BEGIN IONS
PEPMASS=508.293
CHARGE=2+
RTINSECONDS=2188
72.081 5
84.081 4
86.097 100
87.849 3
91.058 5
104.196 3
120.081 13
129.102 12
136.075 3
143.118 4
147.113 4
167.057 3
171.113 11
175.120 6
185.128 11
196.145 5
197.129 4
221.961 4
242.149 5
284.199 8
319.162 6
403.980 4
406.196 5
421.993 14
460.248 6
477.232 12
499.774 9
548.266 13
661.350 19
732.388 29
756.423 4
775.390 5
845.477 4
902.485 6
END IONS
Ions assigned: 147.113 y1, 319.162 y3, 406.196 y4, 477.232 y5, 548.266 y6, 661.350 y7, 732.388 y8, 845.477 y9, 902.485 y10, 171.113 b2, 284.199 b3, 129.102 y1-18, 143.118 a2, 499.774 p-17^2+, 185.128 internal IA, 242.149 internal GIA, 84.081 Imm-K-17, 86.097 Imm-L/I
Best hit: LGIALAASGDK
Estimated probability: 99%
Competing matches: none
Calculated mass: 1014.5710 Da | Cleavages seen: 9 of 10 | Neutral mass: 1014.571 Da | Residues whose order the peaks leave open: G9-D10

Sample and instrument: Recorded for this sample: organism: biofilm bacterial community (Sphingomonas, Caulobacter, Acidovorax); material: biofilm scraped from pool wall; setting: storage pool for radioactive materials in a nuclear facility. Enzyme: trypsin. Data acquired on Q Exactive HF.